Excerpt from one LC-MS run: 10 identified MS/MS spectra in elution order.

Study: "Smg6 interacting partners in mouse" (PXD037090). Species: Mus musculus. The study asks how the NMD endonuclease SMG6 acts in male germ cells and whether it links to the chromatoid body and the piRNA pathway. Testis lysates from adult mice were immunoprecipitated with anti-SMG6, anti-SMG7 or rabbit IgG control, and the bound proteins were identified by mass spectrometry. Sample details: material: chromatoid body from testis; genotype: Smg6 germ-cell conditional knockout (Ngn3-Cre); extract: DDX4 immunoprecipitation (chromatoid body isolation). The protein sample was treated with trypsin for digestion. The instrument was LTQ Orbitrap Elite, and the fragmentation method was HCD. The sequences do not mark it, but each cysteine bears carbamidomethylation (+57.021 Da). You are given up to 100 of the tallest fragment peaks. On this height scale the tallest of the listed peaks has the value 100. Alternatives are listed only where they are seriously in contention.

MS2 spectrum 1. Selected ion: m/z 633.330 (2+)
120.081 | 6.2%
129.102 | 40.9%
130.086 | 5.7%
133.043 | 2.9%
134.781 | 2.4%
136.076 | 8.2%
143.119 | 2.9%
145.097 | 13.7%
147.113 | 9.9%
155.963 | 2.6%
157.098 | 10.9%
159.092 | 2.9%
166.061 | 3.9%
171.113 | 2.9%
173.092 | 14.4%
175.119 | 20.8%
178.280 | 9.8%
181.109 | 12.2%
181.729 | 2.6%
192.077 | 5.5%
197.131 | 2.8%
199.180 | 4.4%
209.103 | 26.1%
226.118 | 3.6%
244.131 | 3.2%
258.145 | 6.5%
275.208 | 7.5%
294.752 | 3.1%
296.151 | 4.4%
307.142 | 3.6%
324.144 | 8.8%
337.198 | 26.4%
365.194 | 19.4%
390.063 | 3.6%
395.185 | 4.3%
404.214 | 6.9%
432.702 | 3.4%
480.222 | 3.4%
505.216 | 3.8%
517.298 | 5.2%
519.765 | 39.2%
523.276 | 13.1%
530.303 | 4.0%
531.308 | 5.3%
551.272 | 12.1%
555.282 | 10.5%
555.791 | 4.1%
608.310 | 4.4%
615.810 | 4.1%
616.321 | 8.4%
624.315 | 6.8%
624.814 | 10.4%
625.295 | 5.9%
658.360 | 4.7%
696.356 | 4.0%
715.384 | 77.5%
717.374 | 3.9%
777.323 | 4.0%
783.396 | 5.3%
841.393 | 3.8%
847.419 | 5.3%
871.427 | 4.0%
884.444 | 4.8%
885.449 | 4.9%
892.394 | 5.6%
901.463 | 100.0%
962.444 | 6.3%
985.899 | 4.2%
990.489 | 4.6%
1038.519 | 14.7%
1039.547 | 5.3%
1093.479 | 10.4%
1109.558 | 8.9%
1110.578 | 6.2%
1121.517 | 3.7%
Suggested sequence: GVAHWGQQQVR
Probability correct: 0.99
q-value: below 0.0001
Peak assignments:
y1: 175.12
y4: 530.30
y5: 658.36
y6: 715.38
y7: 901.46
y8: 1038.52
y8++: 519.77
y9: 1109.56
y9++: 555.28
b2: 157.10
b4: 365.19
b5: 551.27
y7-NH3: 884.44
a2: 129.10
a4: 337.20
a5: 523.28
precursor-H2O++: 624.32
precursor-NH3++: 624.81
internal VA-CO: 143.12
internal VA: 171.11
internal AH-CO: 181.11
internal AH: 209.10
internal HW-CO: 296.15
internal HW: 324.14
internal AHW: 395.19
imm(W): 159.09
y7-NH3 isotope: 885.45

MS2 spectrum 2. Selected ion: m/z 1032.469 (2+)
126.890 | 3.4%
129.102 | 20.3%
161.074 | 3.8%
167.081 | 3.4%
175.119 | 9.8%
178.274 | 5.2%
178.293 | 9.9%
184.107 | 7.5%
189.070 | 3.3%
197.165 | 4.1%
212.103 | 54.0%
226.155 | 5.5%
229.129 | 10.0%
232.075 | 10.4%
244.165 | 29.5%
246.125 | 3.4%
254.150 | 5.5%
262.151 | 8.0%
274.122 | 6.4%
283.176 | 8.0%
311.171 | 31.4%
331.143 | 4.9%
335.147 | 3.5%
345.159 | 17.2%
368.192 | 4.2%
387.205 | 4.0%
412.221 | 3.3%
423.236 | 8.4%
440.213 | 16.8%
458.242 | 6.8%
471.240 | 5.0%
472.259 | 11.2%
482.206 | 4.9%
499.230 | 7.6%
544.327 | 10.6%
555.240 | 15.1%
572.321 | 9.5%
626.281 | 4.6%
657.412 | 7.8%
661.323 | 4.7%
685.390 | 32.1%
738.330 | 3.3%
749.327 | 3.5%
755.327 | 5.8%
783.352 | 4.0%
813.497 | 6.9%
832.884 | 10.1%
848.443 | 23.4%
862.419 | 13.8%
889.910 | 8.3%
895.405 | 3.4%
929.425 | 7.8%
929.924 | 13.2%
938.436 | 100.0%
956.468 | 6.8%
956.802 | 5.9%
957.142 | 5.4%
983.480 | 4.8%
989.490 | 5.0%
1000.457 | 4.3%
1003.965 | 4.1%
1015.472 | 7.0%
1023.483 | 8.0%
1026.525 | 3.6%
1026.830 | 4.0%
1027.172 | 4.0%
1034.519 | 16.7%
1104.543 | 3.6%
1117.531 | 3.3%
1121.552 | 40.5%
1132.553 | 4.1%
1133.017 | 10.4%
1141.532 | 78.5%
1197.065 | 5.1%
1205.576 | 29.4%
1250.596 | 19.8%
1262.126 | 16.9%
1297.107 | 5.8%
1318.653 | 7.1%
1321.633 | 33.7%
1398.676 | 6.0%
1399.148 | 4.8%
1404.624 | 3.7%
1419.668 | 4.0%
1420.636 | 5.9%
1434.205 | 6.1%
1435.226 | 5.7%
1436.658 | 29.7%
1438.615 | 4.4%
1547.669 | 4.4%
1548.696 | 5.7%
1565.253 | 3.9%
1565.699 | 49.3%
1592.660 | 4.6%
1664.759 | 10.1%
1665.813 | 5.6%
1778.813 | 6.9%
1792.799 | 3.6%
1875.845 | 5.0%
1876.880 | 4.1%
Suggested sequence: GMPNVEDAESWYGRPMPK
Probability correct: 0.99
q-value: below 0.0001
Peak assignments:
y2: 244.17
y4: 472.26
y6: 685.39
y7: 848.44
y8: 1034.52
y9: 1121.55
y10: 1250.60
y11: 1321.63
y11++: 661.32
y12: 1436.66
y13: 1565.70
y13++: 783.35
y14: 1664.76
y14++: 832.88
y15: 1778.81
y15++: 889.91
y16: 1875.85
y16++: 938.44
y17++: 1003.97
b2: 189.07
b5: 499.23
b14: 1592.66
y1-H2O: 129.10
y2-H2O: 226.16
y9-NH3: 1104.54
y13-H2O: 1547.67
y13-NH3: 1548.70
y16-H2O++: 929.43
y16-NH3++: 929.92
b5-NH3: 482.21
a2: 161.07
a5: 471.24
internal PN-CO: 184.11
internal PN: 212.10
internal PNV: 311.17
internal PNVE: 440.21
internal PNVED: 555.24
internal PNVEDA: 626.28

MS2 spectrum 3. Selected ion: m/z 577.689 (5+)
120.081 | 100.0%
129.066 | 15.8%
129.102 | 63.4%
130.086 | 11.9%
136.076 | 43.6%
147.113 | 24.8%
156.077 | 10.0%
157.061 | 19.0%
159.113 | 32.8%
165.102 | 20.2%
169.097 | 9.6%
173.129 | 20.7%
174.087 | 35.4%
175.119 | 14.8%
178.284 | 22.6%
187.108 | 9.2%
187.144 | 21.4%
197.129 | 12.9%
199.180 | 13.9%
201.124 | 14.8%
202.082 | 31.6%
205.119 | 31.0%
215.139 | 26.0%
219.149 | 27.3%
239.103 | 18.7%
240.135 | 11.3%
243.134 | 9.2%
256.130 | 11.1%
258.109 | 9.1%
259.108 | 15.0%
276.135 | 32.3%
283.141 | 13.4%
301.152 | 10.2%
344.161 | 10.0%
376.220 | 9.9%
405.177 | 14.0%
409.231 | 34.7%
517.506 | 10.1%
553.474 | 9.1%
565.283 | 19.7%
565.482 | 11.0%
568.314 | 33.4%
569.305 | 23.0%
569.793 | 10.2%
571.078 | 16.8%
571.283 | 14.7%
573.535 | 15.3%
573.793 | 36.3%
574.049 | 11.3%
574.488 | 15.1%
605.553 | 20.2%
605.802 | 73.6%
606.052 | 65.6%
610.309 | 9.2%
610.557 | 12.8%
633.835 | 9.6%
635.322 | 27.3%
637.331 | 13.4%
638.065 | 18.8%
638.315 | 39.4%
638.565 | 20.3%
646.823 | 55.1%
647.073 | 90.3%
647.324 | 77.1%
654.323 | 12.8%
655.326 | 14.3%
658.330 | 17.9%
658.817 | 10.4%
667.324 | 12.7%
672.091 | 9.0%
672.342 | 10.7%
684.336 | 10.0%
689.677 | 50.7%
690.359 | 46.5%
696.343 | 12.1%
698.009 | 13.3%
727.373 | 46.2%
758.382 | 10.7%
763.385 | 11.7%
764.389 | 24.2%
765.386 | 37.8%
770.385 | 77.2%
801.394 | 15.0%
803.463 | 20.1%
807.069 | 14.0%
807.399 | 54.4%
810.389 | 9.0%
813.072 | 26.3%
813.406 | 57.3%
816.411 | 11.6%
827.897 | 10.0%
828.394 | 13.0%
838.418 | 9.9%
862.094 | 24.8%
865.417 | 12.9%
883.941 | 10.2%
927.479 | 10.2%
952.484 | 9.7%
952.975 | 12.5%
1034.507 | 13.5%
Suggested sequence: NSVFQEIYHEREEYEKLNSLTQK
Probability correct: 0.99
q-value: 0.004
Peak assignments:
y1: 147.11
y3: 376.22
y7: 803.46
y15++: 952.48
y15+++: 635.32
y16+++: 689.68
y17+++: 727.37
y18+++: 770.39
y19+++: 813.07
y20+++: 862.09
b2: 202.08
b3: 301.15
y1-H2O: 129.10
y1-NH3: 130.09
b3-H2O: 283.14
a2: 174.09
internal FQE: 405.18
imm(F): 120.08
imm(Y): 136.08
y19+++ isotope: 813.41

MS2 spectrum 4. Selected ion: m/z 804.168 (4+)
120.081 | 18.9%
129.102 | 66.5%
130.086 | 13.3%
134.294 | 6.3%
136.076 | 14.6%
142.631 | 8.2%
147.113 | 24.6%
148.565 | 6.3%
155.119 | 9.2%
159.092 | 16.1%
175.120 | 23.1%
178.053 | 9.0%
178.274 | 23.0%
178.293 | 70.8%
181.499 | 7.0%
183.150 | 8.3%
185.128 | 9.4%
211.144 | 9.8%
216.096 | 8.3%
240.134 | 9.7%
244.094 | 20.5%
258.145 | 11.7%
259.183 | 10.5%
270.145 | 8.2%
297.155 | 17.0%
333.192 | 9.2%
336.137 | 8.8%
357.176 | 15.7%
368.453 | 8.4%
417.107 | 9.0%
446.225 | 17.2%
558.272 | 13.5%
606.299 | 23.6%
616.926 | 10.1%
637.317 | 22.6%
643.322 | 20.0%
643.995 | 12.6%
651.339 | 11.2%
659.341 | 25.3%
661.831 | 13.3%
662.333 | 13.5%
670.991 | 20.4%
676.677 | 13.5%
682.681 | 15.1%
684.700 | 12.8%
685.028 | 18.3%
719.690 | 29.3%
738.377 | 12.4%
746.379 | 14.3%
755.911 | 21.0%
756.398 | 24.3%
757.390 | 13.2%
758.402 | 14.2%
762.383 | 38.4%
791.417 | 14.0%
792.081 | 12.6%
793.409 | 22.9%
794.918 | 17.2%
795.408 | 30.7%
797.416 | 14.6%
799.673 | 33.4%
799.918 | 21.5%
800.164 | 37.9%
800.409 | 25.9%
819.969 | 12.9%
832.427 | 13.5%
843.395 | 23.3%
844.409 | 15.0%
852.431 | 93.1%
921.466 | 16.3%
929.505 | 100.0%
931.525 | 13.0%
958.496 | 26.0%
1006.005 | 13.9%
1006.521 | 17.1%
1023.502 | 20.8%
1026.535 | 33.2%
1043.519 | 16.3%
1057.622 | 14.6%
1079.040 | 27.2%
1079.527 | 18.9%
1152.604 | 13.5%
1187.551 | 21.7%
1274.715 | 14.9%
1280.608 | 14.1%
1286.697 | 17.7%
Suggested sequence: RLEEEADRVITYLDHSTQKPLIACVEK
Probability correct: 0.90
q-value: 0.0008
Peak assignments:
y1: 147.11
y5: 606.30
y8: 929.51
y9: 1057.62
y11: 1286.70
y13++: 755.91
b7: 843.40
b12++: 738.38
b13++: 794.92
b14++: 852.43
b16+++: 643.32
b18++: 1079.04
b18+++: 719.69
b19+++: 762.38
b21+++: 832.43
y1-H2O: 129.10
y1-NH3: 130.09
y2-H2O: 258.15
b17-H2O++: 1006.01
precursor-H2O++++: 799.67
precursor-NH3++++: 799.92
imm(Y): 136.08
precursor-NH3++++ isotope: 800.16
precursor-NH3++++ 2nd isotope: 800.41

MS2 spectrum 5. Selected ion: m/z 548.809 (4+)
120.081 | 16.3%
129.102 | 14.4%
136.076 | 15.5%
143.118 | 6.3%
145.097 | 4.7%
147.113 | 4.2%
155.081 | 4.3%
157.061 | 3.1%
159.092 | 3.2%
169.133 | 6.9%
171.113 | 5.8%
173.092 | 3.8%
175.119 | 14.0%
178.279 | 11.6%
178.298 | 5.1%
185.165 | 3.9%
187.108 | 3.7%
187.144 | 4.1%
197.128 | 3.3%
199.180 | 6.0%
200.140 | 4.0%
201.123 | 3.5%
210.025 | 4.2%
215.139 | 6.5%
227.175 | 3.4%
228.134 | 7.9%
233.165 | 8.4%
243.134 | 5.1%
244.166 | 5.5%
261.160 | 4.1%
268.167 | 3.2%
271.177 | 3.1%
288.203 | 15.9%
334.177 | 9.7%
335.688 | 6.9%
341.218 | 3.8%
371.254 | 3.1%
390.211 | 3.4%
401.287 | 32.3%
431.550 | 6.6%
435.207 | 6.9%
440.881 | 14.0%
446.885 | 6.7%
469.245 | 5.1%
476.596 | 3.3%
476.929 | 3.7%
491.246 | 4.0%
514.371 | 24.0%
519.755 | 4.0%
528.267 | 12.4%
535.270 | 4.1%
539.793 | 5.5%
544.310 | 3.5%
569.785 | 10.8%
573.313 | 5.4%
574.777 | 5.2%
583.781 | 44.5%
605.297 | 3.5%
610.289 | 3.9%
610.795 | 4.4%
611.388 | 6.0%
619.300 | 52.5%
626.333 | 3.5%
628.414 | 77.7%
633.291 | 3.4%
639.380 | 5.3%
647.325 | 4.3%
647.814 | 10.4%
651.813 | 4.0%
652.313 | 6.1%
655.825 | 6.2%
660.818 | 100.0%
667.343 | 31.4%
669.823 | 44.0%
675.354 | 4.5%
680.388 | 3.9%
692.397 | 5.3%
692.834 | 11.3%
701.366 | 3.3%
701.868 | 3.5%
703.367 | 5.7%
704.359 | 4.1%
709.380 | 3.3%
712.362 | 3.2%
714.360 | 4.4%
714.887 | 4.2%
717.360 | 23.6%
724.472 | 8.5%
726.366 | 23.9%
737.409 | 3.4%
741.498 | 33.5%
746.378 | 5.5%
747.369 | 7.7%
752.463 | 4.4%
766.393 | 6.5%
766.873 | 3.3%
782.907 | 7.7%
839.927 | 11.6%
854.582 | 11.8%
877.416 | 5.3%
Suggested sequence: TATLRHDADGQATLLNLLLR
Probability correct: 0.99
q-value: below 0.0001
Peak assignments:
y1: 175.12
y2: 288.20
y3: 401.29
y4: 514.37
y5: 628.41
y6: 741.50
y6++: 371.25
y7: 854.58
b2: 173.09
b6: 680.39
b9++: 491.25
b10++: 519.76
b11++: 583.78
b12++: 619.30
b13++: 669.82
b13+++: 446.89
b14++: 726.37
b15++: 782.91
b16++: 839.93
y2-NH3: 271.18
y5-NH3: 611.39
y6-NH3: 724.47
b2-H2O: 155.08
b11-H2O++: 574.78
b12-H2O++: 610.29
b13-H2O++: 660.82
b14-H2O++: 717.36
a2: 145.10
precursor-H2O++++: 544.31
internal TL-CO: 187.14
internal TL-H2O: 197.13
internal LL-CO: 199.18
internal LN-CO: 200.14
internal TL: 215.14
internal LL: 227.18
internal LN: 228.13
internal LLN: 341.22
b12-H2O++ isotope: 610.80

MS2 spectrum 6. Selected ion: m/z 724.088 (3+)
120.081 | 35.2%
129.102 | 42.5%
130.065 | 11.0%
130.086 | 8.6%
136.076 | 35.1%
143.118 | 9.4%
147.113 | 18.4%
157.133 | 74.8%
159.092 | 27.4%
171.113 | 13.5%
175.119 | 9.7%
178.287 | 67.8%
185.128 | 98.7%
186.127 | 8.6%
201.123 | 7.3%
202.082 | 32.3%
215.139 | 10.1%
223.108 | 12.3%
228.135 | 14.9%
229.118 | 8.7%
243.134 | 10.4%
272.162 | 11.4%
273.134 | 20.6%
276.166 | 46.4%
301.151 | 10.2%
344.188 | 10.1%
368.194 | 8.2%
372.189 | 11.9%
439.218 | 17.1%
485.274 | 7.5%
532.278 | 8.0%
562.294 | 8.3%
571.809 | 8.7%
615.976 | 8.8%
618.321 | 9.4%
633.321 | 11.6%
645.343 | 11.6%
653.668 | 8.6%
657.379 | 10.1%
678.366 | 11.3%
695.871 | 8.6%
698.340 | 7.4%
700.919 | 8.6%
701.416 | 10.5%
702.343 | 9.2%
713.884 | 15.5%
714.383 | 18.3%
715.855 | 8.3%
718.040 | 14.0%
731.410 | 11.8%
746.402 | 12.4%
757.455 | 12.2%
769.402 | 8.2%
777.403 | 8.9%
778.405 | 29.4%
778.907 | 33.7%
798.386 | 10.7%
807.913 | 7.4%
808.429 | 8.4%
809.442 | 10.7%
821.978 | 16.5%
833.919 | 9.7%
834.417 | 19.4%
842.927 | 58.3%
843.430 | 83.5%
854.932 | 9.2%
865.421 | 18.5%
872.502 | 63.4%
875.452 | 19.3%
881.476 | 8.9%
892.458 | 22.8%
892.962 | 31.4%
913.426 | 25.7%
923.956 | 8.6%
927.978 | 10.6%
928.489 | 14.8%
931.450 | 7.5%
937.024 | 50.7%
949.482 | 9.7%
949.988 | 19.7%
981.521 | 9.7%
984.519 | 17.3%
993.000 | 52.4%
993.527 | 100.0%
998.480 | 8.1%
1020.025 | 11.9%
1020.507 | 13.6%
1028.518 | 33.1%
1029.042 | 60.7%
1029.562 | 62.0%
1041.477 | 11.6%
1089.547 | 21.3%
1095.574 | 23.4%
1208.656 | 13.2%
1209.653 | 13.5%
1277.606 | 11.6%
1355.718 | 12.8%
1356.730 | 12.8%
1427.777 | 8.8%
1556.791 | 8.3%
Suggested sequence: IALETELSNIRNELVSLKK
Probability correct: 0.90
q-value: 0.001
Peak assignments:
y1: 147.11
y12++: 700.92
y13++: 757.46
y14++: 821.98
y15++: 872.50
y16++: 937.02
b2: 185.13
y1-H2O: 129.10
y1-NH3: 130.09
a2: 157.13
y12++ isotope: 701.42

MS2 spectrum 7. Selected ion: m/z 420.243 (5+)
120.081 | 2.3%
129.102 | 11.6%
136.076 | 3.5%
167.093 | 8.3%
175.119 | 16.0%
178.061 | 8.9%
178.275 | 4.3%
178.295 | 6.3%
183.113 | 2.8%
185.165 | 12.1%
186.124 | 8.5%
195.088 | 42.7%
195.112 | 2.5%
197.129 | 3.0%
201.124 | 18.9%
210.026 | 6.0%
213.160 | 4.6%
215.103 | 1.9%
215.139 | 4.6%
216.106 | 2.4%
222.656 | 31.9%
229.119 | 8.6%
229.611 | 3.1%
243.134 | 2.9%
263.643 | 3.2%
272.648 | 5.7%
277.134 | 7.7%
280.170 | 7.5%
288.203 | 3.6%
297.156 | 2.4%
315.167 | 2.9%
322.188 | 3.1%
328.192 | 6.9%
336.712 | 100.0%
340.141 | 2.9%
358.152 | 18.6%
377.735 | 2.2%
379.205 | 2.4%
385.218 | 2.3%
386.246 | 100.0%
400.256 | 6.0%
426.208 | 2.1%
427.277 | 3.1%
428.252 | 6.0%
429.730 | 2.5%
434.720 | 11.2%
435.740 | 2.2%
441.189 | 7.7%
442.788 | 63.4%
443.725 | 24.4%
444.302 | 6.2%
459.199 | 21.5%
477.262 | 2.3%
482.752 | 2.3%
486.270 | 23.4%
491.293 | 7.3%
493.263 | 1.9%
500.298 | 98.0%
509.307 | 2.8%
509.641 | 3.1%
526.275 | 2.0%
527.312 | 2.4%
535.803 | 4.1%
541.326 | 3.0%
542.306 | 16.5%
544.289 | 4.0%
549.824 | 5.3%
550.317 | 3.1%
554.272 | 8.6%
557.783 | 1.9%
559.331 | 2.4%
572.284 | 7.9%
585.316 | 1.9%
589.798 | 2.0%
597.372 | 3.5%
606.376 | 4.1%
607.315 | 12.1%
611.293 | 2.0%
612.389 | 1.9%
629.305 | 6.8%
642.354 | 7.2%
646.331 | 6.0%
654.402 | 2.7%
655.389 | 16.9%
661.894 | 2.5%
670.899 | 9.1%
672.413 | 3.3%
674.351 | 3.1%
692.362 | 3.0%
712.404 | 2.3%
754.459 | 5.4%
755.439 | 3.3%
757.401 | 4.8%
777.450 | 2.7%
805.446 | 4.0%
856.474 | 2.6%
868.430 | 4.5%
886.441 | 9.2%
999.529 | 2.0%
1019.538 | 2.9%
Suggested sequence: GHYTIGKEIVDLVLDRIR
Probability correct: 0.99
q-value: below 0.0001
Peak assignments:
y1: 175.12
y2: 288.20
y3: 444.30
y3++: 222.66
y4: 559.33
y4++: 280.17
y5: 672.41
y5++: 336.71
y6++: 386.25
y7++: 442.79
y8++: 500.30
y10++: 606.38
y11++: 670.90
y13+++: 509.31
b2: 195.09
b3: 358.15
b4: 459.20
b5: 572.28
b6: 629.31
b7: 757.40
b7++: 379.21
b8: 886.44
b8++: 443.73
b9: 999.53
b11++: 607.32
y3-NH3: 427.28
y4-H2O: 541.33
y4-NH3: 542.31
y5-H2O: 654.40
y5-NH3: 655.39
y6-NH3: 754.46
y6-NH3++: 377.74
y8-H2O++: 491.29
y10-H2O++: 597.37
y11-H2O++: 661.89
b3-H2O: 340.14
b4-H2O: 441.19
b5-H2O: 554.27
b6-H2O: 611.29
b8-H2O: 868.43
b8-H2O++: 434.72
a2: 167.09
a5: 544.29
internal IV-CO: 185.17
internal GK: 186.12
internal TI-H2O: 197.13
internal DL-CO: 201.12
internal IV: 213.16
internal VD: 215.10
internal TI: 215.14
internal DL: 229.12
internal EI: 243.13
internal GKE-H2O: 297.16
internal GKE: 315.17
internal LDR: 385.22
internal TIGK: 400.26
internal IGKE: 428.25
imm(Y): 136.08
y13+++ isotope: 509.64

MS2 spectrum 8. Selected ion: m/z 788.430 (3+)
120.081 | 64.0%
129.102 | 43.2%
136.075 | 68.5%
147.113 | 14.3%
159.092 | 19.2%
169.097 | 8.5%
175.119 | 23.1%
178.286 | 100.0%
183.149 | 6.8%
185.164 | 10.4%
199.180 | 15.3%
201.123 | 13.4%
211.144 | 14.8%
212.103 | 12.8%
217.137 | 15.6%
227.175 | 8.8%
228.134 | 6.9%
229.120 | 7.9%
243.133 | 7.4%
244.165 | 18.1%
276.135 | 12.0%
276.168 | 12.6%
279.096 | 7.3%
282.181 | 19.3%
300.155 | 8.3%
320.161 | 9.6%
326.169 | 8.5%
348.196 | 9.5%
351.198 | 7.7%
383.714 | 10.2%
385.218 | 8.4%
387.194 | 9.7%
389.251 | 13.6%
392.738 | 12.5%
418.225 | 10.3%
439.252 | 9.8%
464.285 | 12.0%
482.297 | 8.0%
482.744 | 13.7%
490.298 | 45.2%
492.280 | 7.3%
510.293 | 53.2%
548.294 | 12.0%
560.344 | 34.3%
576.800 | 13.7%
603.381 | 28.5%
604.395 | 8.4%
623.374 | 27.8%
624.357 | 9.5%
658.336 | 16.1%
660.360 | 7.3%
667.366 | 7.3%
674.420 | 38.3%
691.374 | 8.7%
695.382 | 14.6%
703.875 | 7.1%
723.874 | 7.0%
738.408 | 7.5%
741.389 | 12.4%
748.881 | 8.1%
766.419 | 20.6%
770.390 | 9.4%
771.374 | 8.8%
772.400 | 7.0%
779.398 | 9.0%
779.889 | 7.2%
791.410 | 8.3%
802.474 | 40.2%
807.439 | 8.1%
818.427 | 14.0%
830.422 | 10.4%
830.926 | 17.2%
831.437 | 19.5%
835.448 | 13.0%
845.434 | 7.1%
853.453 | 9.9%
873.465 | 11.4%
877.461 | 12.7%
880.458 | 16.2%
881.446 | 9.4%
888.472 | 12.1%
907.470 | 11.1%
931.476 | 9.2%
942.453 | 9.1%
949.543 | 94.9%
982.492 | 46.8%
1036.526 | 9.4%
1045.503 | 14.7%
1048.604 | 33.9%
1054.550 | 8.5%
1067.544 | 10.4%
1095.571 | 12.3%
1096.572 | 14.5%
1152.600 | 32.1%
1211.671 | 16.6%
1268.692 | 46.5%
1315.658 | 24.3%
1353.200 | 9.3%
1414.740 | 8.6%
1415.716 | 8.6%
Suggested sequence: LRDPAAAASELGYVFQAITLTR
Probability correct: 0.99
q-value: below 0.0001
Peak assignments:
y1: 175.12
y2: 276.17
y3: 389.25
y4: 490.30
y5: 603.38
y6: 674.42
y7: 802.47
y8: 949.54
y9: 1048.60
y10: 1211.67
y11: 1268.69
y19+++: 660.36
b3: 385.22
b7: 695.38
b7++: 348.20
b8: 766.42
b8++: 383.71
b9: 853.45
b10: 982.49
b11: 1095.57
b11++: 548.29
b12: 1152.60
b12++: 576.80
b13: 1315.66
b13++: 658.34
b14: 1414.74
b16++: 845.43
y7-H2O++: 392.74
b9-H2O: 835.45
b9-H2O++: 418.23
b10-H2O++: 482.74
b15-H2O++: 772.40
internal PA: 169.10
internal EL: 243.13
internal FQ: 276.14
internal ELG: 300.16
internal GYV: 320.16
imm(F): 120.08
imm(Y): 136.08
b11 isotope: 1096.57

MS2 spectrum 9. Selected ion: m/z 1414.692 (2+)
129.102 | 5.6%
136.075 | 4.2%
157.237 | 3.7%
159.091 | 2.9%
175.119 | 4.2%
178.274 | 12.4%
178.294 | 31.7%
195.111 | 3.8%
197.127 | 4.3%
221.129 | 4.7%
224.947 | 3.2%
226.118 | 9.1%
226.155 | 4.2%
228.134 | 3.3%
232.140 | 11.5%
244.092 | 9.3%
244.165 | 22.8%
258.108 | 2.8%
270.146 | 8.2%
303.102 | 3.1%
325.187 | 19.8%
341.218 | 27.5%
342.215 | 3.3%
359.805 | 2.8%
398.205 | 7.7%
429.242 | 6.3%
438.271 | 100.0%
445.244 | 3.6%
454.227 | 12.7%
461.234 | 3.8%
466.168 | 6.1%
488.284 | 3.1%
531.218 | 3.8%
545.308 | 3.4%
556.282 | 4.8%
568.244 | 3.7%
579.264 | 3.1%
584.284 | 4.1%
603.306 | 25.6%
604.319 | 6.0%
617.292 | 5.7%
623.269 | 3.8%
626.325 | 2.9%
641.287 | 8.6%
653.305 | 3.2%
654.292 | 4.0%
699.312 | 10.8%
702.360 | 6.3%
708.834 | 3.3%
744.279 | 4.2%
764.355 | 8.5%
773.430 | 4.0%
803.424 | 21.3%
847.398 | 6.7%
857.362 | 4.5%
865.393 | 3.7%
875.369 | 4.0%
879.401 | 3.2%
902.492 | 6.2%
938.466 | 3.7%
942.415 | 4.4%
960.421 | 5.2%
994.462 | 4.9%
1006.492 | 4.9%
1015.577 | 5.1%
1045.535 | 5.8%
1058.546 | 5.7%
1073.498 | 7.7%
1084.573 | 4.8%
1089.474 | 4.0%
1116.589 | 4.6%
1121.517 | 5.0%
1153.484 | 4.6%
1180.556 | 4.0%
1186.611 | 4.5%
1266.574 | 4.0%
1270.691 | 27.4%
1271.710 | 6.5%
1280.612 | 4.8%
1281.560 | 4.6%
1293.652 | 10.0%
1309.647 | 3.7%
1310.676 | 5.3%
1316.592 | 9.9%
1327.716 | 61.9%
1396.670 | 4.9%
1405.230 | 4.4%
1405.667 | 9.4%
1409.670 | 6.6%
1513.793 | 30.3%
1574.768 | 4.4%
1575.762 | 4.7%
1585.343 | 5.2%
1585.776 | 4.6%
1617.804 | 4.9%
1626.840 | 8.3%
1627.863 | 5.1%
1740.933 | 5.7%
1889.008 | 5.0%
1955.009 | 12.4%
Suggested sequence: TFPVQEYFLEDCIQMTQFIPPPK
Probability correct: 0.90
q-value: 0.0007
Peak assignments:
y2: 244.17
y3: 341.22
y4: 438.27
y13: 1574.77
b4: 445.24
y1-H2O: 129.10
y2-H2O: 226.16
b5-NH3: 556.28
b7-H2O: 847.40
b8-H2O: 994.46
a2: 221.13
internal PVQ: 325.19
internal PVQE: 454.23
internal QEYF: 568.24
internal PVQEY: 617.29
imm(Y): 136.08
y13 isotope: 1575.76

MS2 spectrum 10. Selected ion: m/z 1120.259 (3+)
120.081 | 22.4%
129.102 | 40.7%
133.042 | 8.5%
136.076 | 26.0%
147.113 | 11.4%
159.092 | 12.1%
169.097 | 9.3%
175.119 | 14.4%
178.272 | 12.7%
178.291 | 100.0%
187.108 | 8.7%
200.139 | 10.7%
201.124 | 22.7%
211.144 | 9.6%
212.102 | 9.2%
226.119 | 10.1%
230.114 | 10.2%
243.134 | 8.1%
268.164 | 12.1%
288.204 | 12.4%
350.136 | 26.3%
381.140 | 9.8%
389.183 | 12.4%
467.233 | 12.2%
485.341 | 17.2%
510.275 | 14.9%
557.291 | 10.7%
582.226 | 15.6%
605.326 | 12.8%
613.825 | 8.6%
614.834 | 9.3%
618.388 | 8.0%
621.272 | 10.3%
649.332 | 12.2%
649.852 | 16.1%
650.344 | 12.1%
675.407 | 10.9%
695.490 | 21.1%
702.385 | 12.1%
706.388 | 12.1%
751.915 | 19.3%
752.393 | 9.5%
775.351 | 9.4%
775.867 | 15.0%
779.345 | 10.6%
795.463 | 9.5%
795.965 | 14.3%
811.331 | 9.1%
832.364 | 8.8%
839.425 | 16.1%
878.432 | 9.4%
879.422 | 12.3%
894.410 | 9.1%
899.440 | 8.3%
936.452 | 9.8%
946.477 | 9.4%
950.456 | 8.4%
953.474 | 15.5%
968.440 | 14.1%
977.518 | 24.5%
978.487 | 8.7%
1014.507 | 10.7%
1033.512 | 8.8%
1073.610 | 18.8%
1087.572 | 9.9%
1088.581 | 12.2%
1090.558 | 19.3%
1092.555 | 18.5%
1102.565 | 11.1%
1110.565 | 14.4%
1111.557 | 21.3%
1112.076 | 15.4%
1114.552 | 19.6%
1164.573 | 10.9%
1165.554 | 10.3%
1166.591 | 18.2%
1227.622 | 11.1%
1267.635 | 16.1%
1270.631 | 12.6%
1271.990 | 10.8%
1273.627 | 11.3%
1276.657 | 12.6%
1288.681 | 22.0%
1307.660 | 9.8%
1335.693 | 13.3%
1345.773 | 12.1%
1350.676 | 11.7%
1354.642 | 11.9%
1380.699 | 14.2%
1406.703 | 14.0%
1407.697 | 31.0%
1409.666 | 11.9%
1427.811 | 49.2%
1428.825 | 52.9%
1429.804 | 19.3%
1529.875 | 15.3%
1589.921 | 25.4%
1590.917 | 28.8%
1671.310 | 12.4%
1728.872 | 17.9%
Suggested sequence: SLIPSYIRDSTVAVVVYDITNVNSFQQTTK
Probability correct: 0.90
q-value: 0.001
Peak assignments:
y1: 147.11
y5: 605.33
y6: 752.39
y7: 839.43
y8: 953.47
y10: 1166.59
y11: 1267.64
y12: 1380.70
y15++: 879.42
b2: 201.12
b13++: 702.39
b14++: 751.92
y1-H2O: 129.10
y8-NH3: 936.45
b20-NH3++: 1088.58
imm(F): 120.08
imm(Y): 136.08